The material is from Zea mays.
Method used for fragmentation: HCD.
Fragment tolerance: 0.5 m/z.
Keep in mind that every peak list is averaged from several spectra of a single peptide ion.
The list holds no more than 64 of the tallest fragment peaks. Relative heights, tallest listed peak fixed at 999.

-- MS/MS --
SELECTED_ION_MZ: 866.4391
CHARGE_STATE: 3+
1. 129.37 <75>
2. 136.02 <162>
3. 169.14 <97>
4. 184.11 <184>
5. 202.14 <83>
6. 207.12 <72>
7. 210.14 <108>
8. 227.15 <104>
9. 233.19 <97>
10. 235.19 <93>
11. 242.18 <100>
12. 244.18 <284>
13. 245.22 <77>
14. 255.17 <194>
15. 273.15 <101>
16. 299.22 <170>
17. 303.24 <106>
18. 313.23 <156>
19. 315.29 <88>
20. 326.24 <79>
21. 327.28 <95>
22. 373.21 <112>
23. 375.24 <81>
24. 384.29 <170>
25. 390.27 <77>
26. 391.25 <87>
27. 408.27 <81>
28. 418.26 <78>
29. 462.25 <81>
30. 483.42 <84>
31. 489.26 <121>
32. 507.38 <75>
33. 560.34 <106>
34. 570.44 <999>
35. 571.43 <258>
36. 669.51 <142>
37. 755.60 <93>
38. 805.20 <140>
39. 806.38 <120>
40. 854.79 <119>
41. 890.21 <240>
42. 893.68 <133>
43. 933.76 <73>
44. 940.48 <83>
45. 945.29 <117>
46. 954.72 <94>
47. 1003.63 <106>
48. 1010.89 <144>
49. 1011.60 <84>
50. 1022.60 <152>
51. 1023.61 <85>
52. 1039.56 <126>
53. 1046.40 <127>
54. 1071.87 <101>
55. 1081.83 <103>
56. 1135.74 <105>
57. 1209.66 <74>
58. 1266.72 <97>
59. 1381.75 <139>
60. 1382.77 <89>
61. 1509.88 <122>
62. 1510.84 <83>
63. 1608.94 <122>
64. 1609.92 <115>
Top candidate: GGSAYAALQAVVQDMLESHVPGTAPK (confidence 0.99)
Mods: none
Formula: C113H181N31O37S
Explained intensity: 67%
Bonds covered: 18 of 25
Peak labels:
ion	m/z
y1-18	129.37
imm Y	136.02
b3-18	184.11
b3	202.14
y2-17	227.15
y2	244.18
b4-18	255.17
b4	273.15
y3	315.29
y7-18^2	326.24
a5	408.27
b5-18	418.26
b6-18	489.26
b6	507.38
b7-18	560.34
y6	570.44
y6 iso1	571.43
y7	669.51
y14^2	755.60
y15^2	805.20
y16^2	854.79
y17^2	890.21
y9	893.68
y18-18^2	945.29
y19^2	1010.89
y10	1022.60
y10 iso1	1023.61
y20^2	1046.40
y21^2	1081.83
y11	1135.74
y12	1266.72
y13	1381.75
y13 iso1	1382.77
y14	1509.88
y14 iso1	1510.84
y15	1608.94
y15 iso1	1609.92